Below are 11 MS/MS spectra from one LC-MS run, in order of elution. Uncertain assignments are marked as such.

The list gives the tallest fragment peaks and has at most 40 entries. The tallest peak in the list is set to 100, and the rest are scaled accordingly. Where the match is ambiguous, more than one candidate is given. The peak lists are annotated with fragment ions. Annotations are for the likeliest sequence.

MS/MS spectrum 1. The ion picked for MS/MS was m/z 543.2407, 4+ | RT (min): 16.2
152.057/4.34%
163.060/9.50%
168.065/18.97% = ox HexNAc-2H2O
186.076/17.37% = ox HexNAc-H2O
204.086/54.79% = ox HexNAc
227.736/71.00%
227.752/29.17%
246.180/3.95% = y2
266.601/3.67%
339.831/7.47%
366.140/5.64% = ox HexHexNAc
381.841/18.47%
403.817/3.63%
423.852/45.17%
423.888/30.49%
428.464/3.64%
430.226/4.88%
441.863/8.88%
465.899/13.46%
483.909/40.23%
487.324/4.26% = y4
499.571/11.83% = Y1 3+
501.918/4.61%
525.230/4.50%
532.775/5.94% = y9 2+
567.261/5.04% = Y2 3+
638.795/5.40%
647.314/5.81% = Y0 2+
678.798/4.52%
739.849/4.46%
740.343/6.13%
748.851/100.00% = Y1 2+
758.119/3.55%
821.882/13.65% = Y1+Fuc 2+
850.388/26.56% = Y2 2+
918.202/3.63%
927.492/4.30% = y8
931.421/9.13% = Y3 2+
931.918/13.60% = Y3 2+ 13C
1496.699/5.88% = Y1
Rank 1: DN(+876.32)HTHSDIQVK
Match probability: 90%
Theoretical neutral mass: 2168.9332 Da | Precursor mass error: +0.2 ppm | Share of listed intensity explained: 48%

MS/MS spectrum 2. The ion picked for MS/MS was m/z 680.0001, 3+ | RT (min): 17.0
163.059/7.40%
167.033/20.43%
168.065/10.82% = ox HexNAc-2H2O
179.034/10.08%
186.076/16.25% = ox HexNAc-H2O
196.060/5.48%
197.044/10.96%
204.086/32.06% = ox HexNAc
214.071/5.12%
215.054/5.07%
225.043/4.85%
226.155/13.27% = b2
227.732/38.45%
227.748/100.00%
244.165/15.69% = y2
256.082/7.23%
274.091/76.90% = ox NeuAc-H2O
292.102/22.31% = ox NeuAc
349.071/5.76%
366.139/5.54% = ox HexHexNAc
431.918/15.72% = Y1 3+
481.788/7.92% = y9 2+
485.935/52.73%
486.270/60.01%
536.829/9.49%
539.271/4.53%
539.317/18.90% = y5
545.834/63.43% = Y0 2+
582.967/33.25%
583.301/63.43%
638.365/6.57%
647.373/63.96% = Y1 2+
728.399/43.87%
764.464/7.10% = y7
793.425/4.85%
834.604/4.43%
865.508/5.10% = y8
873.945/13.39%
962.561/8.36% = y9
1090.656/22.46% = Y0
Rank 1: KPTPKPPTPK + O-linked sugar of composition HexNAc1Hex1NeuAc2 (+947.323 Da) (site open)
Match probability: 90%

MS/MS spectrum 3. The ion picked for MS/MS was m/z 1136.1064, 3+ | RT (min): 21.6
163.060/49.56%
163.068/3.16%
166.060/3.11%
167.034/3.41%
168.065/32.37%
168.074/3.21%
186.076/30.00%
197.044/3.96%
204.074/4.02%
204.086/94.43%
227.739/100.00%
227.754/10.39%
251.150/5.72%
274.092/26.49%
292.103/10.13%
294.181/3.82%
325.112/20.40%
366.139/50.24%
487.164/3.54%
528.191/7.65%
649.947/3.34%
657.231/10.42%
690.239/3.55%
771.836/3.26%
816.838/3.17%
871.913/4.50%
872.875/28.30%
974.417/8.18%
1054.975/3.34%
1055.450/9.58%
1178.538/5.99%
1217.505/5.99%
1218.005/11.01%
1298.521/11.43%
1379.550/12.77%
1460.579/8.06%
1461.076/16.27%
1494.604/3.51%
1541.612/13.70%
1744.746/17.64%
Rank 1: no confident match

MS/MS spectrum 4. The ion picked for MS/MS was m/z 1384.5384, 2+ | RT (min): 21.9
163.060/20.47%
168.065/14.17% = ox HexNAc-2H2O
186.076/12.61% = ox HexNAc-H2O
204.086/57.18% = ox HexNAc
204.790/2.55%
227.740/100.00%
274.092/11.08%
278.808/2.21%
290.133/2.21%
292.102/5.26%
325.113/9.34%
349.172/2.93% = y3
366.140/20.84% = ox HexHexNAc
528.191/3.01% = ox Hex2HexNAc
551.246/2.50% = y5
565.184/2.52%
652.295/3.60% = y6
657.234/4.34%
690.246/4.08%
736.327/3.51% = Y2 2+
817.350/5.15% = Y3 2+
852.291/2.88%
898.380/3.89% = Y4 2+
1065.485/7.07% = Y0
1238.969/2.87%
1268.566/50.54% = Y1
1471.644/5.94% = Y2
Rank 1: DANLTAMSDK, glycosylated (about 1703 Da of glycan, composition uncertain)
Match probability: 90%

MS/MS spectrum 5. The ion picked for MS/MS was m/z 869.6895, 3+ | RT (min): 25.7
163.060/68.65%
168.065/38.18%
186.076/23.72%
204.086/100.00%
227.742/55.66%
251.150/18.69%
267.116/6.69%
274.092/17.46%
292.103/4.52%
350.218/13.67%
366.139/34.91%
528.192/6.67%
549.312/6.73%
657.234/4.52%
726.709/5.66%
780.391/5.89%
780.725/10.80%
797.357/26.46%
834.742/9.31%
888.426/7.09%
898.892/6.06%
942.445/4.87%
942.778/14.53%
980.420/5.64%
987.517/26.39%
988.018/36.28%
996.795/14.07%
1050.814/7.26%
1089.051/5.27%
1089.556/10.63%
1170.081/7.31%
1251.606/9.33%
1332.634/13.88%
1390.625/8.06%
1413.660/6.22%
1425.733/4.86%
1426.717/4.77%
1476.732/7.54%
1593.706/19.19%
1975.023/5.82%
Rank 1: no reliable match

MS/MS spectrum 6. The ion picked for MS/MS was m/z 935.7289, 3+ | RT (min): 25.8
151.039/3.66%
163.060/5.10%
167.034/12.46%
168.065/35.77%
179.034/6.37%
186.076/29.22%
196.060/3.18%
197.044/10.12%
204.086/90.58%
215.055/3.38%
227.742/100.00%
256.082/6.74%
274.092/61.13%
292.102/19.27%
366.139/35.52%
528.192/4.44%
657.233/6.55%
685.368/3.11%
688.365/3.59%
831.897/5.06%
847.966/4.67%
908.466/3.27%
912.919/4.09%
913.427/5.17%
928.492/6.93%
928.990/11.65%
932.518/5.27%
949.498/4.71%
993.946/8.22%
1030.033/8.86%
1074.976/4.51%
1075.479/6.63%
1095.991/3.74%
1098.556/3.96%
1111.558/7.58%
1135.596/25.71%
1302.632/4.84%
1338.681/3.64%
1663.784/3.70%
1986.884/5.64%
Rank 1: unassigned

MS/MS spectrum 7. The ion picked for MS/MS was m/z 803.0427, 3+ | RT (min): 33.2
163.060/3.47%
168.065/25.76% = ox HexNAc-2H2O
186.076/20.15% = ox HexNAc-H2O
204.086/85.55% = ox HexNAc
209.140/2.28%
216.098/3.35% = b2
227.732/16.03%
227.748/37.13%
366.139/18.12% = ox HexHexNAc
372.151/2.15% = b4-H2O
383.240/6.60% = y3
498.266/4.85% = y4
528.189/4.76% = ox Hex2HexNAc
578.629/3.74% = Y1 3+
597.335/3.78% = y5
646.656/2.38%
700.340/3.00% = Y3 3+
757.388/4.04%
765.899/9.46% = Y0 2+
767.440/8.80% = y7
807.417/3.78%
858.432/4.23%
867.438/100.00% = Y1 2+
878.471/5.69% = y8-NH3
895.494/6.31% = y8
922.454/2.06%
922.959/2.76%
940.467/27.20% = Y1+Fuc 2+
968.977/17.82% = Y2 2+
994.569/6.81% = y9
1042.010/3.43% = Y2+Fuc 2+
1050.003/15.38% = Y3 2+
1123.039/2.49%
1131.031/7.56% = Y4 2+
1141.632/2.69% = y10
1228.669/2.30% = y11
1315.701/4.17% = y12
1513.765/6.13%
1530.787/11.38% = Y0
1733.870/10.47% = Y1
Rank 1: TN(+876.32)SSFVQGLVDHVK
Match probability: 90%
Theoretical neutral mass: 2406.1061 Da | Precursor mass error: +0.1 ppm | Share of listed intensity explained: 83%

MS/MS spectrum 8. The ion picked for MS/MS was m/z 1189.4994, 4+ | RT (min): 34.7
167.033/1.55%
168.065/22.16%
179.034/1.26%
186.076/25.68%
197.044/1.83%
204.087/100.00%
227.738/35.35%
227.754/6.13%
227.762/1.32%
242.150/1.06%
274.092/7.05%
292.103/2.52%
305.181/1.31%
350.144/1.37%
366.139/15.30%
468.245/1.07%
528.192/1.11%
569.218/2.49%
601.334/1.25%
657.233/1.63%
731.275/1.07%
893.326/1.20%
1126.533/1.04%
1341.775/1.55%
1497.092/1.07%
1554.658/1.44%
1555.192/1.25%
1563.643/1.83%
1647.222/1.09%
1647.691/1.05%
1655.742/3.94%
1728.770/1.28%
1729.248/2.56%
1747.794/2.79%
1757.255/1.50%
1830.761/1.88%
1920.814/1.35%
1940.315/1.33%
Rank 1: unknown

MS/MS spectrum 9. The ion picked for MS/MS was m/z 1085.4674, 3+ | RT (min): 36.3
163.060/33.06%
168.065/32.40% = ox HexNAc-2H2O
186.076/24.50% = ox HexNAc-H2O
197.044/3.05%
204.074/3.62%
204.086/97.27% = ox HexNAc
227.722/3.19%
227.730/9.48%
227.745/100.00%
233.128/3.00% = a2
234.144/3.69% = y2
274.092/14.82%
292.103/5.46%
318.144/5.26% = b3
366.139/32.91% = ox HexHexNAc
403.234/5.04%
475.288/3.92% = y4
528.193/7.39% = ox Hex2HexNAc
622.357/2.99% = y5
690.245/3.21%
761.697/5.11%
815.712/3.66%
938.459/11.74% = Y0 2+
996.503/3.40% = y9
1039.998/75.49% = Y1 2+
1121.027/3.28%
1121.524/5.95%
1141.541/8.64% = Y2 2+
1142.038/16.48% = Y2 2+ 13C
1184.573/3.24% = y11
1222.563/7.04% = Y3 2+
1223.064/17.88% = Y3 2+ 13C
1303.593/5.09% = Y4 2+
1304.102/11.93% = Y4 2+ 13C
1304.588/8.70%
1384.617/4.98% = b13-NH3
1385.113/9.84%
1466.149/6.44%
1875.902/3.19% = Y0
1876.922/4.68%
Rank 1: YPGIFNSTTSDAFLQSK plus an N-glycan near 1378 Da; its composition is open
Match probability: 90%

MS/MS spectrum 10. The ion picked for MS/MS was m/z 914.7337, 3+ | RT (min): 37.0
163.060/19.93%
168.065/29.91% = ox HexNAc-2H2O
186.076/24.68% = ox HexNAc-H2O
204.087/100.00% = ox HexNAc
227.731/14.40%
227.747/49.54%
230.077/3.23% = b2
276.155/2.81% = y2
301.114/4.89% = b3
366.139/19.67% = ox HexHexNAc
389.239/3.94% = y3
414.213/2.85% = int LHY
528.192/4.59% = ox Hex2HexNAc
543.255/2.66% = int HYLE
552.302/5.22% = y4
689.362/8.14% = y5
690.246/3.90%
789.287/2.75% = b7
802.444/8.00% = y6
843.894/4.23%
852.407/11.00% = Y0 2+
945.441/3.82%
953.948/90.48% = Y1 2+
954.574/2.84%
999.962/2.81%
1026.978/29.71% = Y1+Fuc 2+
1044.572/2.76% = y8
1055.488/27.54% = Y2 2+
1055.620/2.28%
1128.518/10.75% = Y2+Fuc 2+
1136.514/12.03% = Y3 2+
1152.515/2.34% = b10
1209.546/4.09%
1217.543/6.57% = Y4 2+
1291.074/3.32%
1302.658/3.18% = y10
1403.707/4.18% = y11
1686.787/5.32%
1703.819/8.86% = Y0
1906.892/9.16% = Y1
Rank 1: DN(+1038.38)ATEEEILHYLEK
Match probability: 90%
Theoretical neutral mass: 2741.1801 Da | Precursor mass error: -0.3 ppm | Share of listed intensity explained: 79%

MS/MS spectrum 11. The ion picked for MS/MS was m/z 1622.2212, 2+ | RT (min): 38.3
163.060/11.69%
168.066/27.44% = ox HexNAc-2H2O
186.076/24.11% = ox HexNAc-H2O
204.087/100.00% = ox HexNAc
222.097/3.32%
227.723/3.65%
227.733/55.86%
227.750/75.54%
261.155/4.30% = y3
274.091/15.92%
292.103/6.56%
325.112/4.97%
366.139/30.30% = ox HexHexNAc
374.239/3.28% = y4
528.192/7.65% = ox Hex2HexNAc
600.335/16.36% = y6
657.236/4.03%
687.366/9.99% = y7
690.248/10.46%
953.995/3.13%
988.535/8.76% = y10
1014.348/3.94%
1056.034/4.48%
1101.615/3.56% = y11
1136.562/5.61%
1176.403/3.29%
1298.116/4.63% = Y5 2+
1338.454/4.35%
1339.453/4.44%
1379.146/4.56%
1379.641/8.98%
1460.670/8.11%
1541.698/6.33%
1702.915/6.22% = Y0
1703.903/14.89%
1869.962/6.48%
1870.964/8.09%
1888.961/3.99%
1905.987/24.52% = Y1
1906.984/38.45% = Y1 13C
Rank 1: NC(+57.02)TLLLSTLSPELGGK carrying about 1541 Da of N-glycan of unsettled composition
Match probability: 90%

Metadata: Proteolytic enzyme: trypsin. Fragmentation method: HCD.